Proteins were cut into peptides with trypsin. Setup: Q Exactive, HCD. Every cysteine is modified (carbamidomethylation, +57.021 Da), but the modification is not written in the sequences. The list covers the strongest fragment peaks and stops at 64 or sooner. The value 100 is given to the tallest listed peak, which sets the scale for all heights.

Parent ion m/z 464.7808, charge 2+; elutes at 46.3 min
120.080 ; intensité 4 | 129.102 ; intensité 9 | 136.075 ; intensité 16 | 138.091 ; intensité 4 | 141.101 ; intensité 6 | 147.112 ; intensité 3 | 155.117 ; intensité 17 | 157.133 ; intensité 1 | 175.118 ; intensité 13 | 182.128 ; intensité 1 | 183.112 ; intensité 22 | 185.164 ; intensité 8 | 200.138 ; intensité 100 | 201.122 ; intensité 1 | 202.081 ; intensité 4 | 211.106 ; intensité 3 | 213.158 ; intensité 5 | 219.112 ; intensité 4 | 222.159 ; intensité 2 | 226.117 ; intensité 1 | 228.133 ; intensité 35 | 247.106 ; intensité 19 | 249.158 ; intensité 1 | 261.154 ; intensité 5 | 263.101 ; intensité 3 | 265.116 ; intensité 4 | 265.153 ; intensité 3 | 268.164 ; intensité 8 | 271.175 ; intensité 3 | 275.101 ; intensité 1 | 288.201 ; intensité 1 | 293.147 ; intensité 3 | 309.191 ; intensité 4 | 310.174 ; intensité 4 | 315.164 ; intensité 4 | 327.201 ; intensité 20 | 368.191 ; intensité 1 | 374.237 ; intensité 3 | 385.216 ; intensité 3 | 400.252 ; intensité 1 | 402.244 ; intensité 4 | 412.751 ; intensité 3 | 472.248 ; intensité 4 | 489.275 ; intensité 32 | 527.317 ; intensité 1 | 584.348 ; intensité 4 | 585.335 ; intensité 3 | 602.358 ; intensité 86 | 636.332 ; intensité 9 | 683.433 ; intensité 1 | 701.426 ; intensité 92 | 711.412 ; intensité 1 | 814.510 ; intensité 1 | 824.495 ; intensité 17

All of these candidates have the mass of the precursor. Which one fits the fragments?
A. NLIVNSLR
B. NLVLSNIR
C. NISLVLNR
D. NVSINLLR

Choice B, NLVLSNIR. Count of matched b and y ions: 6 for A, 10 for B, 7 for C and 3 for D.

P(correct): 99%
Matched peaks: 175.118: y1, 183.112: internal LS-H2O, 185.164: internal LV-CO, 200.138: a2, 201.122: internal LS, 202.081: internal SN, 211.106: b2-NH3, 213.158: internal LV, 228.133: b2, 271.175: y2-NH3, 288.201: y2, 309.191: b3-H2O, 310.174: b3-NH3, 315.164: internal LSN, 327.201: b3, 385.216: y3-NH3, 402.244: y3, 472.248: y4-NH3, 489.275: y4, 527.317: b5, 584.348: y5-H2O, 585.335: y5-NH3, 602.358: y5, 701.426: y6, 814.510: y7